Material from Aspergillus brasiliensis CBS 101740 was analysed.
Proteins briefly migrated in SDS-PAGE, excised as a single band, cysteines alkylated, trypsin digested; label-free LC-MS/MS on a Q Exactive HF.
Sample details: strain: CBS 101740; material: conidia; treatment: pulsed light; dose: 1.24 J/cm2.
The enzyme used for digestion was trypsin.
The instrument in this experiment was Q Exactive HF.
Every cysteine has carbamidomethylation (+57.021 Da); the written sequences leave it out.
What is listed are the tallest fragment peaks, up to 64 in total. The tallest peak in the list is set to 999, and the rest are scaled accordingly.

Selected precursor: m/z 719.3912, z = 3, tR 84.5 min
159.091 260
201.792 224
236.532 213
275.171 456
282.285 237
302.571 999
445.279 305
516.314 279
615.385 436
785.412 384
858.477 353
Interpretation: EKEIDVAIGLTEGWVAGLAGK (probable, 90%)
Modified residues: none
Chemical formula: C97H158N24O31
Calculated mass: 2155.1525 Da
Mass error: -0.3 ppm
Explained intensity: 60%
Cleavages seen: 6 of 20
Protein: Ca3427-like PBP 2 domain-containing protein (ASPBRDRAFT_57050, A0A1L9UCF9)
Position in protein: 55-75
Observed mass: 2155.152 Da
Peak labels:
159.091 → imm(W)
275.171 → y3
445.279 → y5
516.314 → y6
615.385 → y7
785.412 → b7
858.477 → y9